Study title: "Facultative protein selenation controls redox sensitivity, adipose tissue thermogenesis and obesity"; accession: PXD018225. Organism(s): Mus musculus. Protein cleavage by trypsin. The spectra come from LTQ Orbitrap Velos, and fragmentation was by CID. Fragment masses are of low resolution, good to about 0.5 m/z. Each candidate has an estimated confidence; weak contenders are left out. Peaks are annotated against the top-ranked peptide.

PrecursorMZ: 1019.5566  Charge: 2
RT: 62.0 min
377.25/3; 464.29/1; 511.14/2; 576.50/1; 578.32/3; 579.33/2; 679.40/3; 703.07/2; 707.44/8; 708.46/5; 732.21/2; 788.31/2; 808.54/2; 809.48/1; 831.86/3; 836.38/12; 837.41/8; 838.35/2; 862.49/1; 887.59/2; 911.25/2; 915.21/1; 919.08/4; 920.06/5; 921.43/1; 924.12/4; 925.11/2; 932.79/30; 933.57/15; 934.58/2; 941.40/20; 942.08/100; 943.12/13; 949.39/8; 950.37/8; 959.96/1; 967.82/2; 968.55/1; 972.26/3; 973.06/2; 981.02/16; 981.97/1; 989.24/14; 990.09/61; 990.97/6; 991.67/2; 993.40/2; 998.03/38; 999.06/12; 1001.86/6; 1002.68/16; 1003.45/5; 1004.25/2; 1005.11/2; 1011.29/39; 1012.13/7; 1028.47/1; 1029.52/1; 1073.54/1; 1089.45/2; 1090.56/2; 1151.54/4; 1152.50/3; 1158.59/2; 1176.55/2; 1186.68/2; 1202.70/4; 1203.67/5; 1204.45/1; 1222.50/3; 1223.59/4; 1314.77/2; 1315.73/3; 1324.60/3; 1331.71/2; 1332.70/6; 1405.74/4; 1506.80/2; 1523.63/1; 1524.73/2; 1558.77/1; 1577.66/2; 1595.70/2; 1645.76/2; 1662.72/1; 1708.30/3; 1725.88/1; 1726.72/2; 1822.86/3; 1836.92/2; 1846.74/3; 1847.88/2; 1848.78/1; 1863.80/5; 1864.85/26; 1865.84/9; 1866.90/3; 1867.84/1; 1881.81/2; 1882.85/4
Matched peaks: y11+ (1202.70) | y12+ +E (1331.71) | b1+ +[TMT6plex]-F (377.25) | b3+ +SN (578.32) | b4+ +E (707.44) | b5+ +E (836.38) | b6+ +I (949.39) | b8+ +AM (1151.54) | b9+ +A (1222.50) | b15+ (1863.80) | b15++ (932.79) | b7-H2O+ (1002.68) | b11-NH3+ (1405.74) | b12-NH3+ (1506.80) | a4+ (679.40) | b3+ isotope (579.33) | b8+ isotope (1152.50)
Peptide: [TMT6plex]-FSNEEIAMATVTALRR
Confidence: almost certain, 99%
PTMs: a TMT 6/10/11-plex tag on the N-terminus
Chemical formula: C85[13C]4H149N24[15N]O27S
Theoretical neutral mass: 2037.0880 Da
Precursor error: +5.2 ppm
Bond coverage: 8 of 15